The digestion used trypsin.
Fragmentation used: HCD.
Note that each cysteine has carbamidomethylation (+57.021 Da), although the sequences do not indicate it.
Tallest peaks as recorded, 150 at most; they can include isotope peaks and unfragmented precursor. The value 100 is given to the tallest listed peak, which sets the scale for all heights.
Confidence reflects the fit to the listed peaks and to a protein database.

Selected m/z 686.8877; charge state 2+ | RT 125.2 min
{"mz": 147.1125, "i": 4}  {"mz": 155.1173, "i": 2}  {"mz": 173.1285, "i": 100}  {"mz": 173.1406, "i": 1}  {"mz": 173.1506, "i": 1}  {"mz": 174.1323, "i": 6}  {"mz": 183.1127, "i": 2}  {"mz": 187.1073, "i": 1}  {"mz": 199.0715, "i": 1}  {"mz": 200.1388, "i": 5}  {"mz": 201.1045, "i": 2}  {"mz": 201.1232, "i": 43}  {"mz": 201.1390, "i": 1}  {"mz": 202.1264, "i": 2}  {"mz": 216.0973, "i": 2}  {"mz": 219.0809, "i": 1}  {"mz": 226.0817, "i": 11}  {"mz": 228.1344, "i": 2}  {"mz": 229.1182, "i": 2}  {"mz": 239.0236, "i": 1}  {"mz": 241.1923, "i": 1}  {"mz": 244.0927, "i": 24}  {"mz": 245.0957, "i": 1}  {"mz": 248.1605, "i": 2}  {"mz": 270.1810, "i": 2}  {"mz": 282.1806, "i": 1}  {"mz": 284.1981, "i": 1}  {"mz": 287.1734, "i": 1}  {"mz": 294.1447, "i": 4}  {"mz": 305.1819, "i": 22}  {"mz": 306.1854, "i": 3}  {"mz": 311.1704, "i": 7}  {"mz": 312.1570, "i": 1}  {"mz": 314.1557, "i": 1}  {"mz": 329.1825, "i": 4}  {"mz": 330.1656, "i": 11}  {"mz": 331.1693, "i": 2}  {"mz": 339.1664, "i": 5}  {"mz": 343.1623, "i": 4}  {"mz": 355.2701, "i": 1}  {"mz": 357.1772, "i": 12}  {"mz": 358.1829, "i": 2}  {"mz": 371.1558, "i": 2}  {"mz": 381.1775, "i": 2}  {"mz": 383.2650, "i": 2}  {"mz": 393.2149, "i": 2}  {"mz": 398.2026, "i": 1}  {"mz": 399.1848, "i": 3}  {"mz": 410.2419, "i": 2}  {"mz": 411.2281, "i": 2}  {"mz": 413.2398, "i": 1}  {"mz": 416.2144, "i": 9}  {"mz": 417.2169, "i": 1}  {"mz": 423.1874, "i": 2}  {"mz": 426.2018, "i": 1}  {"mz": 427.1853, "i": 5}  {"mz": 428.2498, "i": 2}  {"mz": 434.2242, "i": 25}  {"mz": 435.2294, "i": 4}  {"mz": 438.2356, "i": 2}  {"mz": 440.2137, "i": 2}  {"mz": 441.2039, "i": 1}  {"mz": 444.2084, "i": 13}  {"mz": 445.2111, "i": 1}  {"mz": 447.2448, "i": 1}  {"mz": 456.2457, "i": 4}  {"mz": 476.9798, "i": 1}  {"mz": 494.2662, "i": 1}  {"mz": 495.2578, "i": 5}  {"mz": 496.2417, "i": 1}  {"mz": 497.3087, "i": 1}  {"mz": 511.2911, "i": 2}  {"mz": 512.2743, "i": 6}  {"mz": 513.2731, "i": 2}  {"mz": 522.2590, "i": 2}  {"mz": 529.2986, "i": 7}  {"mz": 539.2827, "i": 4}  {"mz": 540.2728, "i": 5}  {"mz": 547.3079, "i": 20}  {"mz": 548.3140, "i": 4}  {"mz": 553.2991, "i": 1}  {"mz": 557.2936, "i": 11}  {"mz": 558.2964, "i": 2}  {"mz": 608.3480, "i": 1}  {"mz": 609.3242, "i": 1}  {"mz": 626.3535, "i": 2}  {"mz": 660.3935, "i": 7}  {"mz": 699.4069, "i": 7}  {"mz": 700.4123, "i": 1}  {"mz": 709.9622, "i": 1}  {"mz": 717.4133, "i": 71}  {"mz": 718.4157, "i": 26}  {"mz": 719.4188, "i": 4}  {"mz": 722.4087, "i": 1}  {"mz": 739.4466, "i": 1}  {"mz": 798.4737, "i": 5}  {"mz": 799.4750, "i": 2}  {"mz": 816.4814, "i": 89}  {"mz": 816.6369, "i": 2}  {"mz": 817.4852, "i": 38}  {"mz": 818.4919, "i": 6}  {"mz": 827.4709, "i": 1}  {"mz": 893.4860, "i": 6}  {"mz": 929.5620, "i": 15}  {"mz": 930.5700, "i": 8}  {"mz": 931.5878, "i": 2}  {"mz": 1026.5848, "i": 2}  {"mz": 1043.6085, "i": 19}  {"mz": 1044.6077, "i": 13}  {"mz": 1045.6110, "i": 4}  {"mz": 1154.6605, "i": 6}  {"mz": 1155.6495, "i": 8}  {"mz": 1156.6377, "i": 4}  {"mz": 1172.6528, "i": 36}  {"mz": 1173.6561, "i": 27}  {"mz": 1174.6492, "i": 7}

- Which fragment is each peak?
  147.1125 y1+; 173.1285 a2+; 174.1323 a2+ iso1; 183.1127 b2-H2O+; 200.1388 NI-CO internal; 201.1232 b2+; 202.1264 b2+ iso1; 216.0973 EN-CO internal; 226.0817 EN-H2O internal; 228.1344 NI internal; 229.1182 VE internal; 244.0927 EN internal; 245.0957 EN internal iso1; 248.1605 y2+; 270.1810 IVG internal; 284.1981 GLI internal; 287.1734 y3-H2O+; 305.1819 y3+; 306.1854 y3+ iso1; 312.1570 b3-H2O+; 330.1656 b3+; 331.1693 b3+ iso1; 339.1664 ENI-H2O internal; 343.1623 VEN internal; 357.1772 ENI internal; 358.1829 ENI internal iso1; 383.2650 IVGL internal; 413.2398 GLIE internal; 416.2144 y4-H2O+; 417.2169 y4-H2O+ iso1; 426.2018 b4-H2O+; 427.1853 b4-NH3+; 434.2242 y4+; 435.2294 y4+ iso1; 444.2084 b4+; 445.2111 b4+ iso1; 456.2457 VENI internal; 529.2986 y5-H2O+; 539.2827 b5-H2O+; 547.3079 y5+; 548.3140 y5+ iso1; 557.2936 b5+; 558.2964 b5+ iso1; 660.3935 y6+; 699.4069 y7-H2O+; 700.4123 y7-H2O+ iso1; 717.4133 y7+; 718.4157 y7+ iso1; 719.4188 y7+ iso2; 798.4737 y8-H2O+; 799.4750 y8-H2O+ iso1; 816.4814 y8+; 817.4852 y8+ iso1; 818.4919 y8+ iso2; 929.5620 y9+; 930.5700 y9+ iso1; 1026.5848 y10-NH3+; 1043.6085 y10+; 1044.6077 y10+ iso1; 1045.6110 y10+ iso2; 1172.6528 y11+; 1173.6561 y11+ iso1; 1174.6492 y11+ iso2

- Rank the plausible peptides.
  TVENIVGLIEGTK 99%

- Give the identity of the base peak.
  You are looking at a2+ at m/z 173.1285, which corresponds to the first 2 residues (TV), charge 1+, minus CO.

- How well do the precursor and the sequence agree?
  m/z (calc) = 686.8877; error = -0.1 ppm.